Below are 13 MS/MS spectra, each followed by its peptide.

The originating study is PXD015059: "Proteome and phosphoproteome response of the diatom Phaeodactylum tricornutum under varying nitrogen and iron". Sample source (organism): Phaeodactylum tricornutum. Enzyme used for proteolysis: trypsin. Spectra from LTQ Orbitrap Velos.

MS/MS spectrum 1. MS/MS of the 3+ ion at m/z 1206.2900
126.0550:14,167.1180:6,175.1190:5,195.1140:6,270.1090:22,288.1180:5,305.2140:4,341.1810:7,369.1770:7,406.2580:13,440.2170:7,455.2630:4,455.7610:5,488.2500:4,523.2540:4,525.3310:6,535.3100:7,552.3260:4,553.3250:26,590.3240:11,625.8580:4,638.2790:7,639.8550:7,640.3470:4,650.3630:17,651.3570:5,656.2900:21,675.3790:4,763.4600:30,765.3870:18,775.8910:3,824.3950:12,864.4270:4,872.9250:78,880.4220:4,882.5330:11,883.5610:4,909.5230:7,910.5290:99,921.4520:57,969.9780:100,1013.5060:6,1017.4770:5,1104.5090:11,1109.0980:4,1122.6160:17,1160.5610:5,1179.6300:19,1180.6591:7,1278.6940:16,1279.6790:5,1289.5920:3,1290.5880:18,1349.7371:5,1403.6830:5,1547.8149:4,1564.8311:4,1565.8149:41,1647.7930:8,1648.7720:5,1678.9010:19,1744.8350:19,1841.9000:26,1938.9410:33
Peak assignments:
y1: 175.1190
y5: 650.3630
y6: 765.3870
y7: 880.4220
y8: 1017.4770
y9: 1104.5090
y10: 1290.5880
y11: 1403.6830
y13: 1647.7930
y13^2: 824.3950
y14: 1744.8350
y14^2: 872.9250
y15: 1841.9000
y15^2: 921.4520
y16: 1938.9410
y16^2: 969.9780
b1: 406.2580
b2: 553.3250
b4: 763.4600
b5: 910.5290
b7: 1122.6160
b8: 1179.6300
b9: 1278.6940
b10: 1349.7371
b12: 1565.8149
b13: 1678.9010
b2-H2O: 535.3100
b12-H2O: 1547.8149
a2: 525.3310
a5: 882.5330
int. PP-CO: 167.1180
int. PP: 195.1140
int. PDG: 270.1090
int. ATD: 288.1180
int. PDGV: 369.1770
int. PDGVA: 440.2170
int. PLFP: 455.2630
whole tag: 305.2140
Peptide call: (itraq8)-TFPLFPDGVATDIPPPPFLWSHDDQYLAR
Match probability: 99%
Molecular formula: C165[13C]7H246N39[15N]O46
Explained intensity: 83%
Protein match: RRM domain-containing protein (PTTT1_LOCUS53452, A0A8J9TZX2)
Species: Phaeodactylum tricornutum

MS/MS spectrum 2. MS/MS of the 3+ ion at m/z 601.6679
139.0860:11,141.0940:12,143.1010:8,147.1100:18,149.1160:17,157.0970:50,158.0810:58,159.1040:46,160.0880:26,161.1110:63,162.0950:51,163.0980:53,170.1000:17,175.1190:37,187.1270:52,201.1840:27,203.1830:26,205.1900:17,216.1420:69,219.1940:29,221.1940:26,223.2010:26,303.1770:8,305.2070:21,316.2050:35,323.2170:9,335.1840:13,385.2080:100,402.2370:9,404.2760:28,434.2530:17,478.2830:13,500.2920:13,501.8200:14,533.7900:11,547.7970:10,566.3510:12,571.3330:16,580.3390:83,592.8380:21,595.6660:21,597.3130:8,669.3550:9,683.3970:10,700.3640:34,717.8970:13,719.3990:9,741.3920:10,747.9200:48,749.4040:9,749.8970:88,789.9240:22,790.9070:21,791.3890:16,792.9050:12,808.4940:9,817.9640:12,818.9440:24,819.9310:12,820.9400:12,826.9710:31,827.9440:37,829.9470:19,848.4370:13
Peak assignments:
y1: 175.1190
y4: 808.4940
y5^2: 478.2830
y9^2: 700.3640
b1: 404.2760
b4: 719.3990
b5: 848.4370
precursor-H2O^3: 595.6660
Peptide call: (itraq8)-VSNNEFSNK(itraq8)R
Match probability: 90%
Molecular formula: C63[13C]14H127N23[15N]2O24
Explained intensity: 10%
Protein match: Oxidoreductase (PHATRDRAFT_17487, B7FPF9)
Species: Phaeodactylum tricornutum

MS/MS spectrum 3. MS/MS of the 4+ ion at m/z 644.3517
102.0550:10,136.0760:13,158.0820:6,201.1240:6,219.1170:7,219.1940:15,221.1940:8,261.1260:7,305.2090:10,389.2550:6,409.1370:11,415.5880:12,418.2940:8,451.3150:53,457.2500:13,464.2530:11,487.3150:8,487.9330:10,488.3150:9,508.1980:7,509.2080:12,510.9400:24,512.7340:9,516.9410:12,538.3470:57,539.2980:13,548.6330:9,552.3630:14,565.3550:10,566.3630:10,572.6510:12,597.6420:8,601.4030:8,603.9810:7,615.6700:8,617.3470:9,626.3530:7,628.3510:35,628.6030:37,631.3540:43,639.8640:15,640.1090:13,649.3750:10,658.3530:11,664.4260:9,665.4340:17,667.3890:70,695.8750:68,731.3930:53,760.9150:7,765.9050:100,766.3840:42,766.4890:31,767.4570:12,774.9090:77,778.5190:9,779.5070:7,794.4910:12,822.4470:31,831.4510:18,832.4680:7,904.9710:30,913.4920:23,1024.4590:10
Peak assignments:
y1: 451.3150
y2: 538.3470
y3: 667.3890
y5: 913.4920
y5^2: 457.2500
b9^2: 631.3540
b10^2: 695.8750
b11^2: 731.3930
b12^2: 774.9090
b13^2: 831.4510
b14^2: 904.9710
y3-H2O: 649.3750
b12-H2O^2: 765.9050
b13-H2O^2: 822.4470
precursor-CH4SO^4: 628.3510
int. SL: 201.1240
int. LM(ox): 261.1260
immonium E: 102.0550
whole tag: 305.2090
precursor-CH4SO^4+i: 628.6030
Peptide call: (itraq8)-RLDIATTGEEASLM(ox)VESK(itraq8)
Match probability: 99%
Molecular formula: C95[13C]14H188N28[15N]2O38S
Explained intensity: 60%
Protein match: HSP20 (HSP20, B5Y3Y4)
Species: Phaeodactylum tricornutum

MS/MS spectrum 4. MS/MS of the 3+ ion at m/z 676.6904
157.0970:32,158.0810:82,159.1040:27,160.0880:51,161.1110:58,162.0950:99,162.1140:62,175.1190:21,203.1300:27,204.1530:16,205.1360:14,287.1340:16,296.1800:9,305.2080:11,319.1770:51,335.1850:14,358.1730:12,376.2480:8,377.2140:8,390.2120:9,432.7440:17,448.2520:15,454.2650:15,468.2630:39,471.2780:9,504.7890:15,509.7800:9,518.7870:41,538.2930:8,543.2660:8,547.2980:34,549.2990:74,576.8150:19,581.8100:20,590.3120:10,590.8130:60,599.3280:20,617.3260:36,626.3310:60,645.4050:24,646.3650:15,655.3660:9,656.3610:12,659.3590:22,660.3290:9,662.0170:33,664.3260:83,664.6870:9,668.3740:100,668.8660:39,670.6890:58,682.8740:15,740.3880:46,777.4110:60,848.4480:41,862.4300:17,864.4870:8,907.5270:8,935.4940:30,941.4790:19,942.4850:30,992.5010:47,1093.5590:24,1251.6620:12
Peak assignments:
y1: 175.1190
y3: 377.2140
y4: 448.2520
y5: 549.2990
y6: 664.3260
y7: 777.4110
y8: 848.4480
y10: 992.5010
y11: 1093.5590
b6: 864.4870
b6^2: 432.7440
b7^2: 468.2630
b8^2: 518.7870
b9^2: 547.2980
b10^2: 590.8130
b11: 1251.6620
b11^2: 626.3310
b12^2: 682.8740
b13^2: 740.3880
b8-H2O^2: 509.7800
b9-H2O^2: 538.2930
b10-H2O^2: 581.8100
b11-H2O^2: 617.3260
precursor-H2O^3: 670.6890
Peptide call: (itraq8)-TRGSGTATGSAIDTATTR
Match probability: 99%
Molecular formula: C74[13C]7H142N27[15N]O32
Explained intensity: 44%
Protein match: Exocyst complex component Sec10-like alpha-helical bundle domain-containing protein (PHATRDRAFT_48959, B7G909)
Species: Phaeodactylum tricornutum

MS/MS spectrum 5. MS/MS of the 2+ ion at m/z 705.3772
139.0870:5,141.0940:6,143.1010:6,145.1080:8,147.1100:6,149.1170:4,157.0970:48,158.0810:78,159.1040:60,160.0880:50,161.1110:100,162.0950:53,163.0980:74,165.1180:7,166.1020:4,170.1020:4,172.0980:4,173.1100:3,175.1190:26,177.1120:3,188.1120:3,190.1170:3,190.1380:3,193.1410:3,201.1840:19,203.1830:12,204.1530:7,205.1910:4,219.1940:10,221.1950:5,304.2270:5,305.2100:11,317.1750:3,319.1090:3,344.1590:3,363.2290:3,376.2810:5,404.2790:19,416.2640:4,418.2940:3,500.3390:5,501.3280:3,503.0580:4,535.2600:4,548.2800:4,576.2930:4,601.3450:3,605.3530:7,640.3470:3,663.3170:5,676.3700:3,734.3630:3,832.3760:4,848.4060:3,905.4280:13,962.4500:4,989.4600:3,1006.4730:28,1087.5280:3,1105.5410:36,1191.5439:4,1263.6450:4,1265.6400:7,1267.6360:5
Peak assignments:
y1: 175.1190
y4: 416.2640
y5: 576.2930
y7: 734.3630
y8: 848.4060
y9: 905.4280
y10: 1006.4730
b1: 404.2790
Peptide call: (itraq8)-VTGNASC(cam)AAVR
Match probability: 90%
Molecular formula: C50[13C]7H100N19[15N]O19S
Explained intensity: 12%
Protein match: Activator of Hsp90 ATPase AHSA1-like N-terminal domain-containing protein (PHATRDRAFT_47589, B7G468)
Species: Phaeodactylum tricornutum

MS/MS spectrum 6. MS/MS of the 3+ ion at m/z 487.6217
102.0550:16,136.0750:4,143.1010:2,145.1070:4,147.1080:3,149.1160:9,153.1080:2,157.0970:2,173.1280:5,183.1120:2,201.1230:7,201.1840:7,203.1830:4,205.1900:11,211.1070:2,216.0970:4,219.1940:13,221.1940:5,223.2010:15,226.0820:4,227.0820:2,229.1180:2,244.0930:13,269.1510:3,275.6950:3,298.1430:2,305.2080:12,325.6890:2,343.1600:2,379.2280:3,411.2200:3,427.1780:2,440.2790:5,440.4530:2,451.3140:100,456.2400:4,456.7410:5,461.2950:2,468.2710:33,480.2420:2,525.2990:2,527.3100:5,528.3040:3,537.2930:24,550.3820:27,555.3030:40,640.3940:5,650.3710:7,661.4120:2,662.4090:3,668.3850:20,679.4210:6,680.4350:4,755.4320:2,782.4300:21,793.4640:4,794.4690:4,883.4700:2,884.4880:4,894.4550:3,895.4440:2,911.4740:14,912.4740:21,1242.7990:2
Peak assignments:
y1: 451.3140
y2: 550.3820
y2^2: 275.6950
y3: 679.4210
y4: 793.4640
b1: 468.2710
b2: 555.3030
b3: 668.3850
b4: 782.4300
b5: 911.4740
y3-H2O: 661.4120
b2-H2O: 537.2930
b3-H2O: 650.3710
a1: 440.2790
a2: 527.3100
a3: 640.3940
a5: 883.4700
int. SL-CO: 173.1280
int. SL-H2O: 183.1120
int. SL: 201.1230
int. EV-H2O: 211.1070
int. NE-CO: 216.0970
int. NE-H2O: 226.0820
int. EV: 229.1180
int. NE: 244.0930
int. NEV: 343.1600
int. LNEV: 456.2400
immonium E: 102.0550
immonium Y: 136.0750
whole tag: 305.2080
Peptide call: (itraq8)-YSLNEVK(itraq8)
Match probability: 99%
Molecular formula: C52[13C]14H109N15[15N]2O19
Explained intensity: 72%
Protein match: Chlorophyll a-b binding protein, chloroplastic (PTTT1_LOCUS20310, A0A8J9X215)
Species: Phaeodactylum tricornutum

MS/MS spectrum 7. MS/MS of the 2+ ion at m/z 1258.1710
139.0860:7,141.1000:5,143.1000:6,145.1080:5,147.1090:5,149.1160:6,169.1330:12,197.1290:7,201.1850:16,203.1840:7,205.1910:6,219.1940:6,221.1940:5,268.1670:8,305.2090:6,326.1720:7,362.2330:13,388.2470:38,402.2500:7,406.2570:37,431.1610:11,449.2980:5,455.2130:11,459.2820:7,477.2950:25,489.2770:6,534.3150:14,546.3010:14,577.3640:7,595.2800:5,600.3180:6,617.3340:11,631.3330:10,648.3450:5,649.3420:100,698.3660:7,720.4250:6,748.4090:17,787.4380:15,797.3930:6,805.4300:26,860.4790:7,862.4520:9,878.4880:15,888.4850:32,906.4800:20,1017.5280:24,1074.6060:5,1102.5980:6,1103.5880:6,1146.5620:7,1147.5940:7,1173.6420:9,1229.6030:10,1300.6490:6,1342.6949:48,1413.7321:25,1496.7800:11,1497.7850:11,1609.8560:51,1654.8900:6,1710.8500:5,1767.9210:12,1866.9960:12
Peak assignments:
y4: 402.2500
y5: 489.2770
y6: 546.3010
y7: 617.3340
y9: 787.4380
y10: 888.4850
y11: 1017.5280
y12: 1146.5620
y14: 1342.6949
y15: 1413.7321
y17: 1609.8560
y19: 1767.9210
y20: 1866.9960
b1: 406.2570
b2: 477.2950
b3: 534.3150
b4: 649.3420
b5: 748.4090
b6: 805.4300
b7: 906.4800
b9: 1102.5980
b10: 1173.6420
y7-NH3: 600.3180
y15-H2O^2: 698.3660
b2-H2O: 459.2820
b4-H2O: 631.3330
a2: 449.2980
a7: 878.4880
a9: 1074.6060
int. PV-CO: 169.1330
int. PV: 197.1290
int. PVA: 268.1670
int. PVE: 326.1720
int. PVEE: 455.2130
whole tag: 305.2090
Peptide call: (itraq8)-TAGDVGTPVAPVEETGLAGSGGRL
Match probability: 99%
Molecular formula: C100[13C]7H179N30[15N]O38
Explained intensity: 72%
Protein match: Small ribosomal subunit protein eS1 (PHATRDRAFT_17545, B7FPM3)
Species: Phaeodactylum tricornutum

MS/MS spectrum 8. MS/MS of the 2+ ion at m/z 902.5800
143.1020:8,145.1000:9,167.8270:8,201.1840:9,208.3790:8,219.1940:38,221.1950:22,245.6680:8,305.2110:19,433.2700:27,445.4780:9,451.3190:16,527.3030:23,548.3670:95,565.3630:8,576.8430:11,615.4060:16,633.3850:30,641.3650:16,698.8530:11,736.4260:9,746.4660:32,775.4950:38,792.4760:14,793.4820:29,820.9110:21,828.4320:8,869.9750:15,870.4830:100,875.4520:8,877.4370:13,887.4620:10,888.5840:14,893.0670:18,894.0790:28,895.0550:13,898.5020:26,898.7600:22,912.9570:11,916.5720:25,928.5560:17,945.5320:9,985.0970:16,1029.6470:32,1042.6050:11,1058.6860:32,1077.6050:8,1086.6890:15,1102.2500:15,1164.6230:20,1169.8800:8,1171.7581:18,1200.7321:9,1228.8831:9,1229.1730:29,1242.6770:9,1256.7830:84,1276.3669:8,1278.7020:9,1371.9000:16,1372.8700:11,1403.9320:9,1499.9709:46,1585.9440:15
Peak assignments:
y1: 451.3190
y2: 548.3670
y5: 775.4950
y6: 888.5840
y8: 1058.6860
y9: 1171.7581
y11: 1371.9000
b1: 433.2700
b3: 633.3850
b4: 746.4660
b6: 916.5720
b7: 1029.6470
b8: 1086.6890
b10: 1256.7830
precursor-NH3^2: 894.0790
whole tag: 305.2110
Peptide call: (itraq8)-QTVLGLIGGLPK(itraq8)
Match probability: 99%
Molecular formula: C69[13C]14H146N20[15N]2O21
Explained intensity: 40%
Protein match: Uncharacterized protein (PTTT1_LOCUS260, A0A8J9WZ15)
Species: Phaeodactylum tricornutum

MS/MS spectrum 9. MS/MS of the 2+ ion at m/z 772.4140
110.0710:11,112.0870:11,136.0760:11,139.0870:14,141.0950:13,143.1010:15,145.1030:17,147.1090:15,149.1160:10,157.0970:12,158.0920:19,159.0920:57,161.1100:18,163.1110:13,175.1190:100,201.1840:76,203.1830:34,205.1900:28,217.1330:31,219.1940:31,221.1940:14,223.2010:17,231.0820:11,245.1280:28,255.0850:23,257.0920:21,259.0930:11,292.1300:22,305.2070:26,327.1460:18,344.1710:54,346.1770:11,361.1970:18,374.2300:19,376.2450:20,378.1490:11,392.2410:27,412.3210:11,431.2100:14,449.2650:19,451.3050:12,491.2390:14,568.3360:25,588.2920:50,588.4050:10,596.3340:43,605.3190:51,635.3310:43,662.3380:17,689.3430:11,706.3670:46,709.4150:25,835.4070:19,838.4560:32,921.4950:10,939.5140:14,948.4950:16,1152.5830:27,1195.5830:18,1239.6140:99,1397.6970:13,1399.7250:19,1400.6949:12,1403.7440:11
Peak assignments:
y1: 175.1190
y2: 361.1970
y4: 605.3190
y5: 706.3670
y6: 835.4070
y7: 948.4950
y9: 1152.5830
b1: 392.2410
b2: 449.2650
b3: 596.3340
b4: 709.4150
b5: 838.4560
b6: 939.5140
y1-NH3: 158.0920
y2-NH3: 344.1710
y3-NH3: 491.2390
y4-NH3: 588.2920
y5-NH3: 689.3430
b6-H2O: 921.4950
a3: 568.3360
int. PF-CO: 217.1330
int. PF: 245.1280
int. TPF: 346.1770
int. PFW: 431.2100
immonium R-NH3: 112.0870
immonium W: 159.0920
Peptide call: (itraq8)-SGFLETPFWR
Match probability: 99%
Molecular formula: C67[13C]7H106N17[15N]O18
Explained intensity: 49%
Protein match: DNA-directed RNA polymerase subunit beta (rpoB, A0T0D7)
Species: Phaeodactylum tricornutum

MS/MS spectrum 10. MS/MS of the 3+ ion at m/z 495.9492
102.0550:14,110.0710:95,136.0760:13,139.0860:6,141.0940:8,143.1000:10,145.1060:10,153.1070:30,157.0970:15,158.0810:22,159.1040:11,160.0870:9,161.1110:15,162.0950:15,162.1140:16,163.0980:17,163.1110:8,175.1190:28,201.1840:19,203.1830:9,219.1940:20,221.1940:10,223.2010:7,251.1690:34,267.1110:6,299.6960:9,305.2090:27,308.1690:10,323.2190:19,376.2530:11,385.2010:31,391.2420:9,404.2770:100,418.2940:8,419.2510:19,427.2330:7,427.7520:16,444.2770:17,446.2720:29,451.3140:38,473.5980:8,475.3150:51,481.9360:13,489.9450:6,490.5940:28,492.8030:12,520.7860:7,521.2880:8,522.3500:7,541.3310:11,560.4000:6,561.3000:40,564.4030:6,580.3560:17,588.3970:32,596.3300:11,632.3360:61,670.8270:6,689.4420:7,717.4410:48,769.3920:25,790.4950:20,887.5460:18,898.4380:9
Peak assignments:
y1: 175.1190
y4: 446.2720
y5: 561.3000
y6: 632.3360
y7: 769.3920
y7^2: 385.2010
y8: 898.4380
b1: 404.2770
b2: 475.3150
b3: 588.3970
b4: 717.4410
b5^2: 427.7520
b7^2: 520.7860
a3: 560.4000
precursor-H2O^3: 489.9450
immonium E: 102.0550
immonium H: 110.0710
whole tag: 305.2090
b7^2+i: 521.2880
Peptide call: (itraq8)-VALEHADASIR
Match probability: 99%
Molecular formula: C57[13C]7H108N19[15N]O20
Explained intensity: 51%
Protein match: HEAT repeat-containing protein 1 (PTTT1_LOCUS10351, A0A8J9X163)
Species: Phaeodactylum tricornutum

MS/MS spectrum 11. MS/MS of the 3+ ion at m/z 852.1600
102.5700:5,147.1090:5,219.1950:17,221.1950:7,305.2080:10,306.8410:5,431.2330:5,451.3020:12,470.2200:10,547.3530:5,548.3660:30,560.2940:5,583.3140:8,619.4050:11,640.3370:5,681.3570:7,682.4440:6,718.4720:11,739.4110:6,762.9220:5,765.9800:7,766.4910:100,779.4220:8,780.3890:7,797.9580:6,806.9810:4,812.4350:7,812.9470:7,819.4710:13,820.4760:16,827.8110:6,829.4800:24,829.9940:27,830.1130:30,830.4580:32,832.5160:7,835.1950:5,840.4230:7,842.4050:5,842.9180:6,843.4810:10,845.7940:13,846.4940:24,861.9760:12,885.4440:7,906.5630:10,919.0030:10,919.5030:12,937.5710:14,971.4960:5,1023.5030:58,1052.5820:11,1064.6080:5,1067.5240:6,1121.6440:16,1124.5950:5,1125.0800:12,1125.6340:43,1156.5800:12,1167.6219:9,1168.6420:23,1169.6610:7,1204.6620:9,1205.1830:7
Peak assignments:
y4: 718.4720
y5: 832.5160
y7^2: 682.4440
y9^2: 766.4910
y12^2: 937.5710
b3: 681.3570
b6: 1023.5030
b10^2: 861.9760
b11^2: 919.0030
b14^2: 1052.5820
precursor-NH3^3: 846.4940
b11^2+i: 919.5030
Peptide call: (itraq8)-NFDQVDPAK(itraq8)VNPAVK(itraq8)
Match probability: 98%
Molecular formula: C94[13C]21H188N29[15N]3O32
Explained intensity: 32%
Protein match: Acyl carrier protein (PTTT1_LOCUS196, A0A8J9RXC0)
Species: Phaeodactylum tricornutum

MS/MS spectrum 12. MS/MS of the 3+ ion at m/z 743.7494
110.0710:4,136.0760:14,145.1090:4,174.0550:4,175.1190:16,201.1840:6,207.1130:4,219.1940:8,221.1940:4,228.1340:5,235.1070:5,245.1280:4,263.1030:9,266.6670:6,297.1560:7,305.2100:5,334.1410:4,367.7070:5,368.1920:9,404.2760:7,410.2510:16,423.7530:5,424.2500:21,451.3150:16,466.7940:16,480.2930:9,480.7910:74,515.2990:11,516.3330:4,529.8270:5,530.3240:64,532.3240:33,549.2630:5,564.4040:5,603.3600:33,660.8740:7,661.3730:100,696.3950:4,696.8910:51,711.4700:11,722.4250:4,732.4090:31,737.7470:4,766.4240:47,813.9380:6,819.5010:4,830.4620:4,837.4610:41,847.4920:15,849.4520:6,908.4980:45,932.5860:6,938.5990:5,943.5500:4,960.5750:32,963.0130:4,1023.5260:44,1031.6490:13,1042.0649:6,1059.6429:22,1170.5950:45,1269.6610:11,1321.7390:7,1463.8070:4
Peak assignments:
y1: 175.1190
y4: 532.3240
y4^2: 266.6670
y5: 603.3600
y6: 766.4240
y7: 837.4610
y8: 908.4980
y9: 1023.5260
y10: 1170.5950
y11: 1269.6610
b4^2: 367.7070
b5: 847.4920
b5^2: 424.2500
b6: 960.5750
b6^2: 480.7910
b7: 1059.6429
b7^2: 530.3240
b9: 1321.7390
b9^2: 661.3730
b10^2: 696.8910
b11: 1463.8070
b11^2: 732.4090
b12^2: 813.9380
b13^2: 849.4520
y4-NH3: 515.2990
b5-NH3: 830.4620
b6-NH3: 943.5500
b15-NH3^2: 963.0130
a5: 819.5010
a6: 932.5860
a7: 1031.6490
precursor-H2O^3: 737.7470
int. AY-CO: 207.1130
int. AY: 235.1070
int. PF: 245.1280
int. FD: 263.1030
int. FDA: 334.1410
immonium Y: 136.0760
whole tag: 305.2100
Peptide call: (itraq8)-ERGSILVFDAAYAPFIR
Match probability: 99%
Molecular formula: C97[13C]7H161N26[15N]O27
Explained intensity: 83%
Protein match: Aminotransferase class I/classII large domain-containing protein (PHATRDRAFT_22909, B7G959)
Species: Phaeodactylum tricornutum

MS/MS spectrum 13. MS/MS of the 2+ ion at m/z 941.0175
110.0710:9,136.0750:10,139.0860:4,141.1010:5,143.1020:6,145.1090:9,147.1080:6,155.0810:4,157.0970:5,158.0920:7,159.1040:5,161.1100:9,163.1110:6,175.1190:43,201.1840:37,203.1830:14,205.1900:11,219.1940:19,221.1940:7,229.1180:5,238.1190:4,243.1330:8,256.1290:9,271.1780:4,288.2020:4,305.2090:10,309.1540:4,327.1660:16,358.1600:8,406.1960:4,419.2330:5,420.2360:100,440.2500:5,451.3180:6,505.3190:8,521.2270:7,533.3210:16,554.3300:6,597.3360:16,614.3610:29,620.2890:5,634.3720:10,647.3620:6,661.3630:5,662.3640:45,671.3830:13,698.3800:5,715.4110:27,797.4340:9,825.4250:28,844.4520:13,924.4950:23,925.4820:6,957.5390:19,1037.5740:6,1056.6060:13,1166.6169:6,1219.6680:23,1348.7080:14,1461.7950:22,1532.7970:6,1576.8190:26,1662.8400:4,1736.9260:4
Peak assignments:
y1: 175.1190
y2: 288.2020
y6: 614.3610
y7: 715.4110
y8: 844.4520
y9: 957.5390
y10: 1056.6060
y11: 1219.6680
y12: 1348.7080
y13: 1461.7950
b1: 420.2360
b2: 533.3210
b3: 662.3640
b4: 825.4250
b5: 924.4950
b6: 1037.5740
b7: 1166.6169
y1-NH3: 158.0920
y2-NH3: 271.1780
y6-NH3: 597.3360
y7-NH3: 698.3800
a3: 634.3720
a4: 797.4340
int. PG: 155.0810
int. TPG-H2O: 238.1190
int. LE: 243.1330
int. TPG: 256.1290
int. PGTA: 327.1660
int. LEY: 406.1960
int. PGTAI: 440.2500
immonium Y: 136.0750
Peptide call: (itraq8)-DLEYVIETPGTAIR
Match probability: 99%
Molecular formula: C77[13C]7H137N20[15N]O27
Explained intensity: 65%
Protein match: E3 ubiquitin-protein ligase (PHATRDRAFT_37731, B7G3L2)
Species: Phaeodactylum tricornutum